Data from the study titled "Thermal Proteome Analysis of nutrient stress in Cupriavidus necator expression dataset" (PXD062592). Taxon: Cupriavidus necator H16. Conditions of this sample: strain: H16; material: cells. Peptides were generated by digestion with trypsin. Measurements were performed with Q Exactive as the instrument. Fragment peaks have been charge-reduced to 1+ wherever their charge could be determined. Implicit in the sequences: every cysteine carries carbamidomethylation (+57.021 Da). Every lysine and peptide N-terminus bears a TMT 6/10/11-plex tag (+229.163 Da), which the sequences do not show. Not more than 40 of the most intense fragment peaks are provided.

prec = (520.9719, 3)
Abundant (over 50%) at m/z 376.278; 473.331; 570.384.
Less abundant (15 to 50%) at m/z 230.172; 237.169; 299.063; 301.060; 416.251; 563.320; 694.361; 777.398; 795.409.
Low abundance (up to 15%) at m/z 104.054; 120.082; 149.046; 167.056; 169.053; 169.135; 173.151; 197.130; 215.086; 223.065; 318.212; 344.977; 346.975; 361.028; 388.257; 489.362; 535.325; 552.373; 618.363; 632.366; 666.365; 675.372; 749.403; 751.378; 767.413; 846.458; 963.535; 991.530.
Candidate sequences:
#1 WFMTPVPPK - 99%
Precursor error: -0.1 ppm
Intensity explained: 82%
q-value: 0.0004
Protein match: ABC-type transporter, periplasmic component: PAAT family (H16_A0472, Q0KEE9)
Protein's organism: Cupriavidus necator
Neutral mass: 1559.894 Da
Annotated peaks:
- y3, 570.384
- y2, 473.331
- y1, 376.278
- b4-H2O, 777.398
- b4, 795.409
- b2, 563.320
- b3, 694.361
- whole tag, 230.172
- b1, 416.251
- y2++, 237.169
- a2, 535.325
- int(PV-CO), 169.135
- imm M, 104.054
- a4, 767.413
- a1, 388.257
- a3, 666.365
- imm F, 120.082
- a6, 963.535
- y3-H2O, 552.373
- b6, 991.530
- int(PV), 197.130